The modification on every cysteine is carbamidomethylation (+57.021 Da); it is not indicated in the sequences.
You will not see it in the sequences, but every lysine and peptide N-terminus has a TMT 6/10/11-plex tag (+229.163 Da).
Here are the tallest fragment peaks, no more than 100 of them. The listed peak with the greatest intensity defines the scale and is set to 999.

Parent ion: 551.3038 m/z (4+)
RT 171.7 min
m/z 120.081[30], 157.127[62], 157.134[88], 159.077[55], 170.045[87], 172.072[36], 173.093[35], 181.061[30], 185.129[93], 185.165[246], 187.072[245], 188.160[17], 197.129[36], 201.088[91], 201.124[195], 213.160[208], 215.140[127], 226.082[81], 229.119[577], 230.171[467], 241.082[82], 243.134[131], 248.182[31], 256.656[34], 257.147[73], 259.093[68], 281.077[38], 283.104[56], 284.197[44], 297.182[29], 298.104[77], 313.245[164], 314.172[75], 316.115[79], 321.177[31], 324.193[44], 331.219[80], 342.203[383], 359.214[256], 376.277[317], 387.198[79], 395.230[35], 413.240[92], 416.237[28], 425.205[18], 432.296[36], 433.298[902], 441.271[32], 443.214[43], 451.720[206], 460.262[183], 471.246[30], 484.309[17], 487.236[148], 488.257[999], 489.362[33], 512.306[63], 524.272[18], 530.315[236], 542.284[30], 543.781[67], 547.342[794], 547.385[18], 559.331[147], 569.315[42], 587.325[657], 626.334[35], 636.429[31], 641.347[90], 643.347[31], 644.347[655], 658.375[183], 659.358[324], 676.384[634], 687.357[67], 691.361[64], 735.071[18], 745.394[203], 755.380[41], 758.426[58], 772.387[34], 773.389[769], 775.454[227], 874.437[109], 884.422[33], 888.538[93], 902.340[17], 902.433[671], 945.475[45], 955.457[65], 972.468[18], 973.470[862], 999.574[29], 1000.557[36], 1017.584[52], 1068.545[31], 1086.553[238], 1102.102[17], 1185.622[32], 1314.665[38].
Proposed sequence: EEVGEEAIVELVENGK
Est. probability: 99%
Calculated monoisotopic mass: 2201.1833 Da; Mass error: +1.3 ppm; Cleavages seen: 15 of 15; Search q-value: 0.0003; Organism: Homo sapiens
Labelled peaks: 157.13: int. AI-CO | 159.08: int. GE-CO | 172.07: int. NG | 173.09: int. EA-CO | 185.13: int. AI | 185.17: int. IV-CO | 187.07: int. GE | 201.09: int. EA | 201.12: int. EV-CO | 213.16: int. IV | 215.14: int. EL-CO | 229.12: int. EV | 230.17: intact tag | 241.08: int. EE-H2O | 243.13: int. EL | 259.09: int. EE | 284.20: int. AIV | 298.10: int. GEE-H2O | 314.17: int. EAI | 316.12: int. GEE | 324.19: int. IVE-H2O | 331.22: a1 | 342.20: int. IVE | 359.21: b1 | 376.28: y1 | 413.24: int. EAIV | 433.30: y2 | 441.27: int. VELV | 443.21: int. EEAI | 460.26: a2 | 471.25: int. ELVE | 488.26: b2 | 530.32: y3-NH3 | 547.34: y3 | 559.33: a3 | 569.32: b3-H2O | 587.33: b3 | 626.33: b4-H2O | 644.35: b4 | 658.38: y4-H2O | 659.36: y4-NH3 | 676.38: y4 | 745.39: a5 | 755.38: b5-H2O | 758.43: y5-NH3 | 773.39: b5 | 775.45: y5 | 874.44: a6 | 884.42: b6-H2O | 888.54: y6 | 902.43: b6 | 945.48: a7 | 955.46: b7-H2O | 973.47: b7 | 999.57: y7-H2O | 1000.56: y7-NH3 | 1017.58: y7 | 1068.55: b8-H2O | 1086.55: b8 | 1185.62: b9 | 1314.67: b10

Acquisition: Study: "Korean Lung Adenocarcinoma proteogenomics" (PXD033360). The sample under study is from Homo sapiens. Protein cleavage by trypsin. Instrument: Q Exactive (fragmentation by HCD).